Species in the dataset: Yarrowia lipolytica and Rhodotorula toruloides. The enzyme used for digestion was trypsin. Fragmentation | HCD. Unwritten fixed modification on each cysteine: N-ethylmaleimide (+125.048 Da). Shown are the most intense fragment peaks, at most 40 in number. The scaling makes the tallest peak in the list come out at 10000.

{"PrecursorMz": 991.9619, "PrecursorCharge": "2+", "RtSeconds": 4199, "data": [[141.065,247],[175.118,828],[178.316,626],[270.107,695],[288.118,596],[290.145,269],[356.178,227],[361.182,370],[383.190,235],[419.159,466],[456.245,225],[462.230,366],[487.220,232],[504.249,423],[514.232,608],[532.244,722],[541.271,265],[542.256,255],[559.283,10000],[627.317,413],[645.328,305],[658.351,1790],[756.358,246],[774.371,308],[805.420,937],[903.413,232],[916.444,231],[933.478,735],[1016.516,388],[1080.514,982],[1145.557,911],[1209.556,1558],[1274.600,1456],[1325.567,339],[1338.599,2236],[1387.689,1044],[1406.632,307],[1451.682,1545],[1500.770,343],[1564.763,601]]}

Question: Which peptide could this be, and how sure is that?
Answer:
1. GTEMLLEEM(+15.99)QFVPTADR - 99%

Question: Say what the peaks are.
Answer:
ion	m/z
b2-H2O	141.065
y1	175.118
b3-H2O	270.107
b3	288.118
y2	290.145
y3	361.182
b4	419.159
y4	462.230
a5	504.249
b5-H2O	514.232
b5	532.244
y5-H2O	541.271
y5-NH3	542.256
y5	559.283
b6-H2O	627.317
b6	645.328
y6	658.351
b7-H2O	756.358
b7	774.371
y7	805.420
b8	903.413
y8-NH3	916.444
y8	933.478
y9-CH4SO	1016.516
y9	1080.514
y10-CH4SO	1145.557
y10	1209.556
y11-CH4SO	1274.600
b11	1325.567
y11	1338.599
y12-CH4SO	1387.689
b12-H2O	1406.632
y12	1451.682
y13-CH4SO	1500.770
y13	1564.763

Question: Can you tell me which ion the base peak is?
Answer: The ion y5 gives the peak at m/z 559.283; it corresponds to the last 5 residues (PTADR), charge 1+.

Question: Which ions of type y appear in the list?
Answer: y1, y2, y3, y4, y5, y6, y7, y8, y9, y10, y11, y12 and y13.

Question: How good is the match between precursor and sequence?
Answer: From the calculated m/z, 991.9635, an error of -1.6 ppm follows.

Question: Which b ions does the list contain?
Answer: b3, b4, b5, b6, b7, b8 and b11.